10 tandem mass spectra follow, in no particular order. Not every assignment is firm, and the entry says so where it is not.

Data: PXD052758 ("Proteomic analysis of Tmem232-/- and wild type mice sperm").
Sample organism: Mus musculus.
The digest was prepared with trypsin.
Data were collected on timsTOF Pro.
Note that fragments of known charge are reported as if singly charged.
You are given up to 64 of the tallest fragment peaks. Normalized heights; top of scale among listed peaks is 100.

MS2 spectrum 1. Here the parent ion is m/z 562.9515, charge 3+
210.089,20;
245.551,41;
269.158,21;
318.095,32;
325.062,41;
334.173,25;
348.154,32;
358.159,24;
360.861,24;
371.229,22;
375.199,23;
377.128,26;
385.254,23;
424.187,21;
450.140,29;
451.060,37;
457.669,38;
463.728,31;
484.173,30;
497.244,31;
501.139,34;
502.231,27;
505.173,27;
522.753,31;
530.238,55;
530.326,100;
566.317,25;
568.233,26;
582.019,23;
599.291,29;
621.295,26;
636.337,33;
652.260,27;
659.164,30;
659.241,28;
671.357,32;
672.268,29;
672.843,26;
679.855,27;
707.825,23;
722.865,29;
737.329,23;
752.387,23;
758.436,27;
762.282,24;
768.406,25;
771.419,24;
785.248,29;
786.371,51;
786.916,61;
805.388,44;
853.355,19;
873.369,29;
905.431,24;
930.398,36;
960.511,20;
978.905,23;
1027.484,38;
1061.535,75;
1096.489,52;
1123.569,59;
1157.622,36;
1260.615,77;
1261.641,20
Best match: NAGALHYSDEVEIIR
Match confidence: firm
Mass error: -2.7 ppm | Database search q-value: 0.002 | Residues whose order the peaks leave open: A2-G3, A4-L5, S8-D9, E10-V11, E12-R15
Marked peaks: 530.326 (y4), 1260.615 (y10), 786.916 (y14^2), 1123.569 (y9), 722.865 (y12^2), 758.436 (y6), 960.511 (y8)

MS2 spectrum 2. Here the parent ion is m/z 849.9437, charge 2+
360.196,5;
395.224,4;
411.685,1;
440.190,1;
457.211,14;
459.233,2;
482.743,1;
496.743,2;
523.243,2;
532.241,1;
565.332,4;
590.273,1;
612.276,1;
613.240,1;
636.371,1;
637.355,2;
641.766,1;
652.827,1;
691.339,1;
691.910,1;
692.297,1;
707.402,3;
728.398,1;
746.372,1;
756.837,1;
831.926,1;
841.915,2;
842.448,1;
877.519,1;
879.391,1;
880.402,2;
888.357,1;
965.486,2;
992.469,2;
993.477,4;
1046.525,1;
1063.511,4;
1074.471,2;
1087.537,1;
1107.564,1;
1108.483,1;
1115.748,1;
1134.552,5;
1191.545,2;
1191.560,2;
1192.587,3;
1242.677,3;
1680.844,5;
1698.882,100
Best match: RANN[Deamidated]TTYGLAAGLFTK
Match confidence: good
Lower-ranked matches: RAN[Deamidated]NTTYGLAAGLFTK - speculative
The site of the modification is ambiguous.
Mass error: -0.5 ppm | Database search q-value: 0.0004 | Residues whose order the peaks leave open: R1-N4, T5-Y7, F14-K16
Marked peaks, assuming the first: 1698.882 (prec), 457.211 (b4), 1134.552 (b11), 1063.511 (b10), 565.332 (y5), 395.224 (y3), 707.402 (y7), 1242.677 (y12), 496.743 (b9^2), 992.469 (b9), 1191.560 (b12), 877.519 (y9), 879.391 (b8), 636.371 (y6), 440.190 (b4-NH3), 652.827 (b13^2)

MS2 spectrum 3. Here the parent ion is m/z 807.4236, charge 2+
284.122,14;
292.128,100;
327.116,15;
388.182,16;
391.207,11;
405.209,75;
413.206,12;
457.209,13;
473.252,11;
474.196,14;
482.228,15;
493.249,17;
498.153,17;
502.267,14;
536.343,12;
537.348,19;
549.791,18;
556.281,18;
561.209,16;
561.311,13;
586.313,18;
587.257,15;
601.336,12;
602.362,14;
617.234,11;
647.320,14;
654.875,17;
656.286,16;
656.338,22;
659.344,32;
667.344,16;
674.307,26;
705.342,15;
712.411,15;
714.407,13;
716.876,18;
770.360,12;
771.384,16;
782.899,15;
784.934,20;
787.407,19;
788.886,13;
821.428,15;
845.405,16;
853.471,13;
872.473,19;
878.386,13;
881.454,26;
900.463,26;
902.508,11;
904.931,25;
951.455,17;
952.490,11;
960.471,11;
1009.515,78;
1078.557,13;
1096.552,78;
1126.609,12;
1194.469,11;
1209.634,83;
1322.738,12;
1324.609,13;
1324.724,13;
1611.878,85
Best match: YQLLSGASEELLYK
Match confidence: firm
Mass error: -1.4 ppm | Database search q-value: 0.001 | Residues whose order the peaks leave open: Y1-Q2, S8-E10, L11-K14
Marked peaks: 292.128 (b2), 1209.634 (y11), 1096.552 (y10), 1009.515 (y9), 405.209 (b3), 881.454 (y7), 716.876 (y13-H2O^2), 388.182 (b3-NH3), 1078.557 (y10-H2O), 536.343 (y4), 1322.738 (y12), 952.490 (y8)

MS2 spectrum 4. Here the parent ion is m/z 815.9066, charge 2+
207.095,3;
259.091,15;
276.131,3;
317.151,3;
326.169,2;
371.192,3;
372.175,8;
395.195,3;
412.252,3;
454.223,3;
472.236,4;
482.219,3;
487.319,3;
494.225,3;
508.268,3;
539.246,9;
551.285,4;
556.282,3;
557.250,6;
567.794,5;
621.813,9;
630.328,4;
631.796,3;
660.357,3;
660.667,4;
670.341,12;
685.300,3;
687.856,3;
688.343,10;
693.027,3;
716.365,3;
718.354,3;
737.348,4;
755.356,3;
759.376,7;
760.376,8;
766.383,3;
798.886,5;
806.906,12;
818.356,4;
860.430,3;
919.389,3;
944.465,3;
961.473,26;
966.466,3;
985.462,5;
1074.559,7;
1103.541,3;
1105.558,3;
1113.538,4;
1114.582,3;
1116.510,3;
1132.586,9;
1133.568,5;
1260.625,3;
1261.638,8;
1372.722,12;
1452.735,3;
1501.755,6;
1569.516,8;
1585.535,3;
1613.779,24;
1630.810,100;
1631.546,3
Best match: EEIQGLTTAHEQFK
Match confidence: firm
Mass error: -0.7 ppm | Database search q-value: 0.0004 | Residues whose order the peaks leave open: Q4-G5, E11-K14
Marked peaks: 1630.810 (prec), 961.473 (y8), 259.091 (b2), 806.906 (prec-H2O^2), 670.341 (b6), 1372.722 (y12), 688.343 (y5), 539.246 (b5-H2O), 621.813 (y11-NH3^2), 372.175 (b3), 759.376 (y6), 1074.559 (y9), 1501.755 (y13), 557.250 (b5), 472.236 (y8-H2O^2), 551.285 (y4), 630.328 (y11^2), 482.219 (b4-H2O), 944.465 (y8-NH3), 860.430 (y7), 371.192 (internal-EIQ)

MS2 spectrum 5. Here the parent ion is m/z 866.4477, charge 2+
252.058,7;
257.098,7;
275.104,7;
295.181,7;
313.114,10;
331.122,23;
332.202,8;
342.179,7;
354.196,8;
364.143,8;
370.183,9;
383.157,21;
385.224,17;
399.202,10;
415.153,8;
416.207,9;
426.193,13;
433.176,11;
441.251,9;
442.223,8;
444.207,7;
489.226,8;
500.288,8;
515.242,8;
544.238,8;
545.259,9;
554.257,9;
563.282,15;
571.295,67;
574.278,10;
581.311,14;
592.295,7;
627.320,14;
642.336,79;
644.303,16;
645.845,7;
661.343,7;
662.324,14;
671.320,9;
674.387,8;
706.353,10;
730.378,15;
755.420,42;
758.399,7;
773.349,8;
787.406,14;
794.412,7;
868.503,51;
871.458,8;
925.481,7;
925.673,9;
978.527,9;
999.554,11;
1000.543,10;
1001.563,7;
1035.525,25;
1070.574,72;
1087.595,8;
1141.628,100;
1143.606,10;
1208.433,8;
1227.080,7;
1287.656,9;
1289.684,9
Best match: GTGDLFAAMLLAWTHK
Match confidence: firm
Mass error: -0.3 ppm | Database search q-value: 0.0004 | Residues whose order the peaks leave open: G1-T2, G3-D4, T14-K16
Marked peaks: 1141.628 (y10), 642.336 (y5), 1070.574 (y9), 571.295 (y4), 868.503 (y7), 755.420 (y6), 331.122 (b4), 385.224 (y3), 644.303 (b7-H2O), 787.406 (y14^2), 662.324 (b7), 426.193 (b5-H2O), 999.554 (y8), 313.114 (b4-H2O), 1143.606 (b12-H2O), 444.207 (b5)

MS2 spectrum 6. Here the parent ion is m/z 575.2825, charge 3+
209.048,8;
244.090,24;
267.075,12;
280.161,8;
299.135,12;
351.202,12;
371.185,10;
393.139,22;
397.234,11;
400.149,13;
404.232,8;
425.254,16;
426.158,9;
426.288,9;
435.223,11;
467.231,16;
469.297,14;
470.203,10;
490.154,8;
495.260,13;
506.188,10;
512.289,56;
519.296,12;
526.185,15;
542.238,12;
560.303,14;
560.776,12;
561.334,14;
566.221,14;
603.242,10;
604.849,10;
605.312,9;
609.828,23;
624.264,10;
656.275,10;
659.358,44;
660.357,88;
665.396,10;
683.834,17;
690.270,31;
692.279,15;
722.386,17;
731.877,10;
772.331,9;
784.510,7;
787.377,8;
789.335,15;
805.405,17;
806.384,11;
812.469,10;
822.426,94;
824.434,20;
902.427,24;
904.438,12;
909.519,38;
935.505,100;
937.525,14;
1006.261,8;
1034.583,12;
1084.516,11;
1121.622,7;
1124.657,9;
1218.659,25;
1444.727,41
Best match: FDQDPSVLYFSIHR
Match confidence: firm
Mass error: -6.3 ppm | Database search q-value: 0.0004 | Residues whose order the peaks leave open: F1-D4, I12-R14
Marked peaks: 935.505 (y7), 822.426 (y6), 512.289 (y4), 659.358 (y5), 1444.727 (y12-NH3), 690.270 (b6), 1218.659 (y10), 244.090 (internal-DQ), 902.427 (b8), 609.828 (y10^2), 805.405 (y6-NH3), 722.386 (y12-H2O^2), 425.254 (y3), 789.335 (b7), 560.303 (internal-PSVLY), 495.260 (y4-NH3), 1034.583 (y8), 506.188 (b4), 603.242 (b5), 1121.622 (y9)

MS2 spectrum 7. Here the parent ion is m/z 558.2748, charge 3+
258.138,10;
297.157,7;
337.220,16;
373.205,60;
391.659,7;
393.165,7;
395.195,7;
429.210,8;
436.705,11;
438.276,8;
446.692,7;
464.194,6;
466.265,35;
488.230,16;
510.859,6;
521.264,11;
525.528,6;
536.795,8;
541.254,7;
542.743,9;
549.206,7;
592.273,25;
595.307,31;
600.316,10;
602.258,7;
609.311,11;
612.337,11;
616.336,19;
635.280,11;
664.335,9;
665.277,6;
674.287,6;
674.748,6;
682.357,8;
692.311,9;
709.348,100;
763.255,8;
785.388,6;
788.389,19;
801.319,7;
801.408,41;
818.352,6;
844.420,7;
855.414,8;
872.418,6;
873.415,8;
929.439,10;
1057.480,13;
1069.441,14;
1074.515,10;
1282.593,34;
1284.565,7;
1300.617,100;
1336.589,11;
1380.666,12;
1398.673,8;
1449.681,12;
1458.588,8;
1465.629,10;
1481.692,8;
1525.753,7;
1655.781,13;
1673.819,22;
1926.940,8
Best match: unidentified

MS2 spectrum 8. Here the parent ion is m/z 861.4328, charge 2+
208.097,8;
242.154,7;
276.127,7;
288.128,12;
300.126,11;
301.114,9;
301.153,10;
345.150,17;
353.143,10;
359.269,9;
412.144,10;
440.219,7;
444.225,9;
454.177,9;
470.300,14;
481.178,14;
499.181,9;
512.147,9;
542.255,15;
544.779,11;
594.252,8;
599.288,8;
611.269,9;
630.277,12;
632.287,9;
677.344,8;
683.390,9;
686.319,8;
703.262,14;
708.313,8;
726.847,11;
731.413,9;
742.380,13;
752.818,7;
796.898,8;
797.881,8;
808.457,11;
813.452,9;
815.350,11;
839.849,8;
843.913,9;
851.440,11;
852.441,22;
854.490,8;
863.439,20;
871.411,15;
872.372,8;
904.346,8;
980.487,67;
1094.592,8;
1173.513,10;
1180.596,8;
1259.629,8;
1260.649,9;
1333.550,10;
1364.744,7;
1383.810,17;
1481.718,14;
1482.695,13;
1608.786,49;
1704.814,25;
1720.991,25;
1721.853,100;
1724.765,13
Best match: IQN[Deamidated]GQSLEGC[Carbamidomethyl]FQVIK
Match confidence: speculative
Marked peaks: 1721.853 (prec), 980.487 (y8), 1608.786 (y14), 852.441 (prec-H2O^2), 542.255 (b5), 871.411 (b8), 470.300 (y4-NH3), 742.380 (b7), 851.440 (y7), 301.114 (internal-QN[Deamidated]G), 611.269 (b6-H2O), 359.269 (y3), 1180.596 (y10), 242.154 (b2)

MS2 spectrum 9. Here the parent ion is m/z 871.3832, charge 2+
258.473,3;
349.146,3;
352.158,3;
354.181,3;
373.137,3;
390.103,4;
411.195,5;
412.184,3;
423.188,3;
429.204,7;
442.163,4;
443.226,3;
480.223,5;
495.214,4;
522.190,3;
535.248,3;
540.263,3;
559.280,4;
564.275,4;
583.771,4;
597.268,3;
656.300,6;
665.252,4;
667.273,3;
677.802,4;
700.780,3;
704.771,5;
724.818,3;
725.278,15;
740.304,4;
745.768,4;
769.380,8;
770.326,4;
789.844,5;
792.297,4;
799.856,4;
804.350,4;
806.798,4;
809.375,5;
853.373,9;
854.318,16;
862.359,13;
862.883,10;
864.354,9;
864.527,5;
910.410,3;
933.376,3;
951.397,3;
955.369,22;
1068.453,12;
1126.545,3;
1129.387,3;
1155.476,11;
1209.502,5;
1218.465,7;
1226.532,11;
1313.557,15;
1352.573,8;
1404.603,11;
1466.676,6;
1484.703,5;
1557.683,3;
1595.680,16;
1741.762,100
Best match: GQGSVSASITEGQQNEQ and a sodium ion in place of a proton (+21.982 Da), position not fixed by the fragments
Match confidence: good
Marked peaks: 1741.762 (prec), 955.369 (y8), 1595.680 (b16), 854.318 (y7), 1313.557 (y12), 1068.453 (y9), 1226.532 (y11), 1155.476 (y10), 862.883 (prec-NH3^2), 769.380 (b9-H2O), 429.204 (b5), 656.300 (b8-H2O), 1466.676 (b15), 1209.502 (y11-NH3), 411.195 (b5-H2O), 412.184 (b5-NH3), 373.137 (y3-NH3)

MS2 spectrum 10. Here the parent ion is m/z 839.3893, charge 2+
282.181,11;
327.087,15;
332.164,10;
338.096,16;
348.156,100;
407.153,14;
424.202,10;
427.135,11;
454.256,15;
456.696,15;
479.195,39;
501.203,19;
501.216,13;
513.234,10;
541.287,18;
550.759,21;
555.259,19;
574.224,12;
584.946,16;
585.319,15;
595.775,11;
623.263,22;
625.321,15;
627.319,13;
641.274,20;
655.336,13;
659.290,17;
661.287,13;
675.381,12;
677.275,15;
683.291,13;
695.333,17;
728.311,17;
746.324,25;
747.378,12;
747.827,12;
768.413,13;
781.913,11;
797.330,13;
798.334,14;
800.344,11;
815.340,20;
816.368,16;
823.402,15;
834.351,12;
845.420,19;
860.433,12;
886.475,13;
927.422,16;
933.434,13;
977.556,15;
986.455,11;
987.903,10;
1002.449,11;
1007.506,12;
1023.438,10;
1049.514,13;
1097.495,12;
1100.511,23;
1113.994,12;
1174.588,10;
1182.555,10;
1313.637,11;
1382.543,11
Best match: EEDATLSSPAVVMPTM
Match confidence: good
Mass error: +0.2 ppm | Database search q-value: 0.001 | Residues whose order the peaks leave open: E1-L6, P9-V11, P14-M16
Marked peaks: 348.156 (y3), 479.195 (y4), 746.324 (b7), 1100.511 (b11), 641.274 (b6-H2O), 815.340 (b8-H2O), 845.420 (y8), 728.311 (b7-H2O), 659.290 (b6)